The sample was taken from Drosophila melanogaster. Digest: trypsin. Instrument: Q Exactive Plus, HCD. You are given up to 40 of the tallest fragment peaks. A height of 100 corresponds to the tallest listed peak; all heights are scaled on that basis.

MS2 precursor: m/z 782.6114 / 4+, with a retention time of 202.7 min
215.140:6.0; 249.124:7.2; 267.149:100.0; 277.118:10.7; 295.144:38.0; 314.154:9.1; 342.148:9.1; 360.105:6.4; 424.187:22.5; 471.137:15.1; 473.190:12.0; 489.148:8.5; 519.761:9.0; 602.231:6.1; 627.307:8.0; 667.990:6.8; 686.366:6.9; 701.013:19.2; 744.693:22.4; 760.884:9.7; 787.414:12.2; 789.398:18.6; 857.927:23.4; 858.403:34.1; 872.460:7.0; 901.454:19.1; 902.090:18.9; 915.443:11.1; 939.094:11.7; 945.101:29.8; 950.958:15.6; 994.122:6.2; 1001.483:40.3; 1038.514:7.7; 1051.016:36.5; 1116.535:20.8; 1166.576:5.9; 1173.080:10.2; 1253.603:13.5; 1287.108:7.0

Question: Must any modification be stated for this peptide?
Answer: Yes, the peptide has N-ethylmaleimide on C5 and N-ethylmaleimide on C25.

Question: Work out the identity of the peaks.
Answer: 686.366 -> y(5) | 787.414 -> y(6) | 901.454 -> y(7) | 1038.514 -> y(8) | 519.761 -> y(8)(2+) | 1166.576 -> y(10) | 1253.603 -> y(11) | 627.307 -> y(11)(2+) | 760.884 -> y(14)(2+) | 789.398 -> y(15)(2+) | 857.927 -> y(16)(2+) | 915.443 -> y(17)(2+) | 950.958 -> y(18)(2+) | 1001.483 -> y(19)(2+) | 667.990 -> y(19)(3+) | 1051.016 -> y(20)(2+) | 701.013 -> y(20)(3+) | 1116.535 -> y(21)(2+) | 744.693 -> y(21)(3+) | 1173.080 -> y(22)(2+) | 1287.108 -> y(23)(2+) | 858.403 -> y(23)(3+) | 902.090 -> y(24)(3+) | 945.101 -> y(25)(3+) | 994.122 -> y(26)(3+) | 295.144 -> b(2) | 424.187 -> b(3) | 267.149 -> a(2) | 215.140 -> int(TI) | 249.124 -> int(FE-28) | 277.118 -> int(FE) | 314.154 -> int(C[Nethylmaleimide]L-28) | 342.148 -> int(C[Nethylmaleimide]L) | 360.105 -> int(MC[Nethylmaleimide]) | 471.137 -> int(EMC[Nethylmaleimide]-18) | 473.190 -> int(MC[Nethylmaleimide]L) | 489.148 -> int(EMC[Nethylmaleimide]) | 602.231 -> int(EMC[Nethylmaleimide]L)

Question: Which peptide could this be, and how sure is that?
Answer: FFEMC[Nethylmaleimide]LMVTADHGPAVSGAHNTIVC[Nethylmaleimide]AR - almost certain, 99%

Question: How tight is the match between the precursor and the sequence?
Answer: Calculated m/z 782.6119 implies an error of -0.6 ppm.